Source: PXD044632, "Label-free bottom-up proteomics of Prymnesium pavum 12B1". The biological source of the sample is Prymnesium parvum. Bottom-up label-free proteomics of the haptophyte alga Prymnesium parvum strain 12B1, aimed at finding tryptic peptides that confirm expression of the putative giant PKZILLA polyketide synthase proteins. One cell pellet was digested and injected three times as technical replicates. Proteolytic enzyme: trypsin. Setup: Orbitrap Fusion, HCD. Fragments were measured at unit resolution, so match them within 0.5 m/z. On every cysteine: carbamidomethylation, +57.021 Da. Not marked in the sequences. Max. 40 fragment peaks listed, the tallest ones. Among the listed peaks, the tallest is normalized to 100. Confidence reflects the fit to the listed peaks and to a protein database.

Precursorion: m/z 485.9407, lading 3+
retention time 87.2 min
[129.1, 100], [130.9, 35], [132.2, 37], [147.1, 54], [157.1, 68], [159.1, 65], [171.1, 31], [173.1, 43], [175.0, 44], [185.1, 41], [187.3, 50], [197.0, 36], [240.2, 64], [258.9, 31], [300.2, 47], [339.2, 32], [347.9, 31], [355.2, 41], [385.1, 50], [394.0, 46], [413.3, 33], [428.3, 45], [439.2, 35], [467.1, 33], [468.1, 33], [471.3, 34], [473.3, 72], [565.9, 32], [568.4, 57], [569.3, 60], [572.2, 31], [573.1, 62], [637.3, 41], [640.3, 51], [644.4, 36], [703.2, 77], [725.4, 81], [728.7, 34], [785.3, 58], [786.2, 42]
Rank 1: DRLALAIIQDAEK
Posterior probability: 80%
Neutral mass: 1454.800 Da
Assignments:
- y1+ +K, 147.1
- y6+, 703.2
- b3+ +DRL, 385.1
- b5+ +AL, 569.3
- b6+ +A, 640.3
- y1-H2O+, 129.1